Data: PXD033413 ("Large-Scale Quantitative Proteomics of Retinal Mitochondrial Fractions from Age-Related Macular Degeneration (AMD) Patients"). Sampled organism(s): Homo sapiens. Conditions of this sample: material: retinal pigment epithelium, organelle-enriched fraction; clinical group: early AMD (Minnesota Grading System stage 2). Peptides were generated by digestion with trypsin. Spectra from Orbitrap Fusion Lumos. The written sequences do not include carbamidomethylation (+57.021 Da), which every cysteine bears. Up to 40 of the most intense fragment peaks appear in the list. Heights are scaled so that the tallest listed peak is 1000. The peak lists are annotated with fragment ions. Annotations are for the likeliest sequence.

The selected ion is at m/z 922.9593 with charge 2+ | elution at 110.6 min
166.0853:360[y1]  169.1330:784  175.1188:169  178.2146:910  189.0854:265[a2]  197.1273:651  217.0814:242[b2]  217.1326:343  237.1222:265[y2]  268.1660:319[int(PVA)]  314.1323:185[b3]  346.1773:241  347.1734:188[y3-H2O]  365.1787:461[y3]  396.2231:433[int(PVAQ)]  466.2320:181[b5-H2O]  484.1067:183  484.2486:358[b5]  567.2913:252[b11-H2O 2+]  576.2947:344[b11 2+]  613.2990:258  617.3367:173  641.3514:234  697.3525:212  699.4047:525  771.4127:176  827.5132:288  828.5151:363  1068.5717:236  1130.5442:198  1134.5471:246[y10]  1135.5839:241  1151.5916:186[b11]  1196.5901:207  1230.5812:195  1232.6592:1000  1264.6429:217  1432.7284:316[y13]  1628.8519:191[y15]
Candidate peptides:
1. SEPVAQVFVHGESLQAF [98%]
PTMs: none
Chemical formula: C84H125N21O26
Monoisotopic mass: 1843.9105 Da
Backbone bonds with an ion: 9 of 16
Protein's organism: Homo sapiens
Termini: one end was not made by the enzyme
Order not fixed by the main ion series: S1-E2, Q6-V7, F8-G11, E12-L14